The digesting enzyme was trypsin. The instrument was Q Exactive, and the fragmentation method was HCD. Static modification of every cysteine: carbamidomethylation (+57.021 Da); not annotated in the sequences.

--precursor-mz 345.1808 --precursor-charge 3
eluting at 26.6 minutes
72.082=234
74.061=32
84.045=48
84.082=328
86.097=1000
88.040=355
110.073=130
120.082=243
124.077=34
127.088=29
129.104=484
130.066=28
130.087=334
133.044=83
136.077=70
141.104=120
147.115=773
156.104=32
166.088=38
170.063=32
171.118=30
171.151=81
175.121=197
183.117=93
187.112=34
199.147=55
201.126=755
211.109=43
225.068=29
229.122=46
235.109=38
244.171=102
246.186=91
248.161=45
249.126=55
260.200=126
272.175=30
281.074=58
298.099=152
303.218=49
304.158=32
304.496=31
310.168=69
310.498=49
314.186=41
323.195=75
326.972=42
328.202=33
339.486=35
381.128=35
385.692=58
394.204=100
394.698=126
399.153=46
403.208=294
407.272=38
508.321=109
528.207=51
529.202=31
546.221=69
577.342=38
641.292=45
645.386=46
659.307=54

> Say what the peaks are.
mz,ion
147.115,y1 +K
74.061,y1^2+
260.200,y2 +I
407.272,y3 +F
508.321,y4 +T
645.386,y5 +H
323.195,y5^2+
403.208,y6^2+ +C
229.122,b2 +DL
129.104,y1-18
130.087,y1-17
314.186,y5-18^2+
394.204,y6-18^2+
394.698,y6-17^2+
211.109,b2-18
88.040,a1
201.126,a2
249.126,internal-TF
298.099,internal-CH
399.153,internal-CHT
546.221,internal-CHTF
84.082,immonium K-17
86.097,immonium L/I
110.073,immonium H
120.082,immonium F
133.044,immonium C(cam)

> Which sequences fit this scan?
DLCHTFIK (99%)

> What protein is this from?
Translation initiation factor eIF2B subunit alpha (EIF2B1, Q14232), residues 113 to 120.